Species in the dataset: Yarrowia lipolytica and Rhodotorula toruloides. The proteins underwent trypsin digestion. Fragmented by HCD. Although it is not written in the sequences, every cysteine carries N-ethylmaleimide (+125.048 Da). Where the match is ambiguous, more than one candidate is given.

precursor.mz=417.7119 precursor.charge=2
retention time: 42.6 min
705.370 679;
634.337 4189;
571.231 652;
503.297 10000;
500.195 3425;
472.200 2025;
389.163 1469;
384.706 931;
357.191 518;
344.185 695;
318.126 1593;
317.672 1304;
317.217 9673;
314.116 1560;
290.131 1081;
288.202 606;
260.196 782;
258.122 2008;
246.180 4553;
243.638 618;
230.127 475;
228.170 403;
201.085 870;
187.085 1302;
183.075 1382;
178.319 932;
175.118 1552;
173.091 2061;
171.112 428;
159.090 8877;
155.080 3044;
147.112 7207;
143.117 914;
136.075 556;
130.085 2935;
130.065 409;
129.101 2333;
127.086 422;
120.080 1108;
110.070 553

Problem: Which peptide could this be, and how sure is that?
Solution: EAMWAVK
Probability correct: 0.99

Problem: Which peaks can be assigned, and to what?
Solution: 129.10 y1-18, 130.09 y1-17, 143.12 AV-28 internal, 147.11 y1, 159.09 immonium W, 171.11 AV internal, 173.09 a2, 183.08 b2-18, 201.09 b2, 228.17 y2-18, 230.13 WA-28 internal, 243.64 y4-17^2, 246.18 y2, 258.12 WA internal, 290.13 MW-28 internal, 314.12 b3-18, 317.22 y3, 317.67 y5^2, 318.13 MW internal, 357.19 WAV internal, 389.16 AMW internal, 500.20 b4-18, 503.30 y4, 571.23 b5-18, 634.34 y5, 705.37 y6

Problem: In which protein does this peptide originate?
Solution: SDA1 domain protein (Rt10032_c05g2328, A0A511KD61, Rhodotorula toruloides), residues 269 to 275; it is shared, with other genes numbering 2.

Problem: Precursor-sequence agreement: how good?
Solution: The mass error is -1.6 ppm, as the calculated m/z is 417.7126.